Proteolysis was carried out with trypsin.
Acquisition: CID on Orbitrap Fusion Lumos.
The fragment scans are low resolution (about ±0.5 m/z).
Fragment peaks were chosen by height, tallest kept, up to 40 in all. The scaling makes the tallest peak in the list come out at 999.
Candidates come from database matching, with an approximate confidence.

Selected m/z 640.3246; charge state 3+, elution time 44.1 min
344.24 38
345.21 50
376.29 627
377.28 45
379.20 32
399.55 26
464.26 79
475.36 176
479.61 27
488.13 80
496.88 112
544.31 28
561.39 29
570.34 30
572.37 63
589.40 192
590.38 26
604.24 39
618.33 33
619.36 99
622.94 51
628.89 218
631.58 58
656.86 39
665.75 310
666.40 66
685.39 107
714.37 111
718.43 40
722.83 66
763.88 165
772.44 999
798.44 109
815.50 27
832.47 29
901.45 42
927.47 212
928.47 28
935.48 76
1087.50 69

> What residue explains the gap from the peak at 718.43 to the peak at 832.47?
A difference of 114.04 is observed; it matches asparagine (N), residue mass 114.04.

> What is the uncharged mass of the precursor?
The value is 1917.952 Da, the product of (m/z − 1.00728) and 3.

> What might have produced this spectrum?
[TMT6plex]-NPEDLEC[Carbamidomethyl]NENVK[TMT6plex] 0.99

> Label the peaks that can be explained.
b1 at 344.24, y1 at 376.29, y1 13C at 377.28, b6^2+ at 464.26, y2 at 475.36, y6^2+ at 496.88, b7^2+ at 544.31, y7^2+ at 561.39, b3 at 570.34, y3-17 at 572.37, y3 at 589.40, y3 13C at 590.38, b9-18^2+ at 656.86, b9^2+ at 665.75, b4 at 685.39, y4 at 718.43, b10^2+ at 722.83, b11^2+ at 772.44, b5 at 798.44, y5-17 at 815.50, y5 at 832.47, b6 at 927.47, b6 13C at 928.47, b7 at 1087.50

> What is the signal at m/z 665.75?
m/z 665.75 is assigned as b9^2+, that is, the first 9 residues (NPEDLECNE), charge 2+.

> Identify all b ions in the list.
b1, b3, b4, b5, b6, b7, b9, b10 and b11.

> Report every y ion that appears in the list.
y1, y2, y3, y4, y5, y6 and y7.

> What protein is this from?
Histone-lysine N-methyltransferase SETD2 (SETD2, Q9BYW2), residues 2526 to 2537.